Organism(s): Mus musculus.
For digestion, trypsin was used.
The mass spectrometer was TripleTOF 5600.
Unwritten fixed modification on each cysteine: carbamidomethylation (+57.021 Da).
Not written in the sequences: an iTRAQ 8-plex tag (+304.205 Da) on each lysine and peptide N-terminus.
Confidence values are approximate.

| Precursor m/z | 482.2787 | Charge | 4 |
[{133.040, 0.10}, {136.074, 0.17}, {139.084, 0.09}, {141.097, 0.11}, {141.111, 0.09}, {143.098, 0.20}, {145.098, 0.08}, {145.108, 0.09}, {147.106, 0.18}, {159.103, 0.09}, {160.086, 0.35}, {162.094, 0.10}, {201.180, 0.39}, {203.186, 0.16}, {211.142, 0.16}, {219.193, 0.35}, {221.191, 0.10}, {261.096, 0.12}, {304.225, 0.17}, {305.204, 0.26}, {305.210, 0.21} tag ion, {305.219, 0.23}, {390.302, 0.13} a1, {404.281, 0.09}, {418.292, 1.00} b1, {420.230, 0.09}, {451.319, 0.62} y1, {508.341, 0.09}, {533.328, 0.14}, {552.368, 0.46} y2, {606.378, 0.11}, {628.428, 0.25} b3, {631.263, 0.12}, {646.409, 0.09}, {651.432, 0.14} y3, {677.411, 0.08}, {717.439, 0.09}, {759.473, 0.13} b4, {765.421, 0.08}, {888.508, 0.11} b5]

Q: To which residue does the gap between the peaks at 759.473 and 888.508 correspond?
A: The residue matching the gap of 129.035 is glutamate (E), residue mass 129.043.

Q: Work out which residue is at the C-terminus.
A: K, lysine.

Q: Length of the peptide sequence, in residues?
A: Peptide length = 11 residues.

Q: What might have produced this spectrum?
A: LPLMECVQVTK
Est. probability: 0.99

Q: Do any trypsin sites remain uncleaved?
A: No missed cleavages.

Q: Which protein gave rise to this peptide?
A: ATP-dependent 6-phosphofructokinase, liver type (Pfkl, P12382), residues 346 to 356; number of other genes with the same peptide: 1.

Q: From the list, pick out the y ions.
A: y1, y2 and y3.

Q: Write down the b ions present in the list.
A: b1, b3, b4 and b5.